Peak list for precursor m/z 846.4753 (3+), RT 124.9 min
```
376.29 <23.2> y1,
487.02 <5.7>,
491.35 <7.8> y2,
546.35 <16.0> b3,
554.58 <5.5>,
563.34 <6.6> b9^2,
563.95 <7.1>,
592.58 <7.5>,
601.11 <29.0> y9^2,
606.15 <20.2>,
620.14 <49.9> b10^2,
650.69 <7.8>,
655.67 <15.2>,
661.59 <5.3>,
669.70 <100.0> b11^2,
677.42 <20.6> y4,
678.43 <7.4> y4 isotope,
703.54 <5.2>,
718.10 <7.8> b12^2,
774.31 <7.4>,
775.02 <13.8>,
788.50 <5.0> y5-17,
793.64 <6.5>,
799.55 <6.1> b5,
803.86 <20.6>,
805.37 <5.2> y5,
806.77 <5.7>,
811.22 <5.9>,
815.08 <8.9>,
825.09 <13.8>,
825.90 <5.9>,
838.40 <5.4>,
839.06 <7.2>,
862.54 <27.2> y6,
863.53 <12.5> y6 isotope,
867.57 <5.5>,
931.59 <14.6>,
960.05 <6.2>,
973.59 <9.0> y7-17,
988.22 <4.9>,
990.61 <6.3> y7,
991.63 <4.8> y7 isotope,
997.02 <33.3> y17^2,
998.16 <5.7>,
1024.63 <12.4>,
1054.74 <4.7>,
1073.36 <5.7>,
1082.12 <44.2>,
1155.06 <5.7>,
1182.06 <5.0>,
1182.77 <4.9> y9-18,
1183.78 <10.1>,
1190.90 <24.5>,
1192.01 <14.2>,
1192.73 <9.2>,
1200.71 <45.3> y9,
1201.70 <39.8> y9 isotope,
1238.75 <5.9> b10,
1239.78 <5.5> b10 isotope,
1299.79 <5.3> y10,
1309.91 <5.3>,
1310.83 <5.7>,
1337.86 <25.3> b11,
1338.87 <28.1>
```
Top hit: [+229.1629]-NSDRPGVLGIVPLQGQGEDK[+229.1629]
Posterior probability: 0.99
Modifications: a TMT 6/10/11-plex tag on the N-terminus and a TMT 6/10/11-plex tag on K20
Elemental formula: C104[13C]8H187N29[15N]2O35
Calculated monoisotopic mass: 2536.4015 Da
Share of listed intensity explained: 57%
Bond coverage: 12 of 19
From protein: Coronin-7 (CORO7, P57737)
Protein positions: 48-67
Cleavage: one end was not made by the enzyme

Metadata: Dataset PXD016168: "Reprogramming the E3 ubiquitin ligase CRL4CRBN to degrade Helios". The sample originates from Homo sapiens. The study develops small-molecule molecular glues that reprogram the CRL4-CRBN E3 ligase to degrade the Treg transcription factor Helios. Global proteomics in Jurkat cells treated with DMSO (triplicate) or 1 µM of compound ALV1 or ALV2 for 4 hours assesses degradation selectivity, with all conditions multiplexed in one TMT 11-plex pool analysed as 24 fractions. Sample conditions: run type: fraction series; strain: Jurkat; material: cells; health: T-cell acute lymphoblastic leukemia cell line; time: 4 hours; tmt channels: vehicle (DMSO) x3, ALV1 1 µM, ALV2 1 µM; fraction: 13. The sample was digested using trypsin. The instrument was Orbitrap Fusion Lumos, and the fragmentation method was CID. Fragment m/z values are accurate only to about 0.5.